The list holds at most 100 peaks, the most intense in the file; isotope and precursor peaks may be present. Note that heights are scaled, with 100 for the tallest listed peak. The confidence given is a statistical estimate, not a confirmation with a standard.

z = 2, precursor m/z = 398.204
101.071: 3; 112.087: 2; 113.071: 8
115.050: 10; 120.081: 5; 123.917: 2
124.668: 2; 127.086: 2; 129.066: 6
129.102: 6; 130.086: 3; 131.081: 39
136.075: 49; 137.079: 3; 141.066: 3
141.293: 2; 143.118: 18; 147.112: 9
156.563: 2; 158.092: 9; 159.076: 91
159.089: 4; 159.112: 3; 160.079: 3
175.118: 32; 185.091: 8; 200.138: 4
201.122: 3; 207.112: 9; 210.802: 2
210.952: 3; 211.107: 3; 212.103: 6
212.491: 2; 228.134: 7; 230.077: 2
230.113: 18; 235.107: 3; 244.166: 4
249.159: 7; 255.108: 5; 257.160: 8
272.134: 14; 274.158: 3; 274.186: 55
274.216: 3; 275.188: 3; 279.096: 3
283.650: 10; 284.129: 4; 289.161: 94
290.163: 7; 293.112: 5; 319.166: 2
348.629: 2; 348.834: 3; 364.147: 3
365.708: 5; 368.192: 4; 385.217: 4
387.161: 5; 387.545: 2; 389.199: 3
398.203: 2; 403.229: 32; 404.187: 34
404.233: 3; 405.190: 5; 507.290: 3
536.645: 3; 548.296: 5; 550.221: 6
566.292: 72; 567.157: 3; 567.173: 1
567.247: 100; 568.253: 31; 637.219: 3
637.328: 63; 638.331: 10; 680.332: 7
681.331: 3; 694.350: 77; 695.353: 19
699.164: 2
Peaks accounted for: 175.118 is y(1), 274.186 is y(2), 403.229 is y(3), 566.292 is y(4), 283.650 is y(4)²⁺, 637.328 is y(5), 319.166 is y(5)²⁺, 694.350 is y(6), 159.076 is b(2), 230.113 is b(3), 158.092 is y(1)-NH3, 257.160 is y(2)-NH3, 385.217 is y(3)-H2O, 141.066 is b(2)-H2O, 212.103 is b(3)-H2O, 131.081 is a(2), 389.199 is p-H2O²⁺, 398.203 is p²⁺, 101.071 is internal GA-CO, 129.066 is internal GA, 207.112 is internal AY-CO, 235.107 is internal AY, 293.112 is internal YE, 364.147 is internal AYE, 112.087 is immonium R-NH3, 136.075 is immonium Y, 137.079 is immonium Y isotope, 160.079 is b(2) isotope, 275.188 is y(2) isotope, 404.233 is y(3) isotope, 638.331 is y(5) isotope, 695.353 is y(6) isotope
Proposed peptides: {"TGAYEVR": "99%"}
Theoretical neutral mass: 794.3923 Da | Intensity explained: 57% | Protein: SOUL heme-binding protein (AXG93_411s1090, A0A176VGZ4) | Protein positions: 247-253 | Organism: Marchantia polymorpha | Stretches of unproven order: none

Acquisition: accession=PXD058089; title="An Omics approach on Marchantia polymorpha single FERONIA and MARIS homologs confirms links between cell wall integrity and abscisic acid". The sample under study is from Marchantia polymorpha. Experimental condition: run type: fraction series; material: thallus with rhizoids; pooled conditions: Tak-1, Tak-2, Mpfer-1, Mpmri-1; extract: strong cation exchange fractionation; fraction: SCX fraction 6. The proteins underwent trypsin digestion. Measured on Q Exactive Plus (HCD).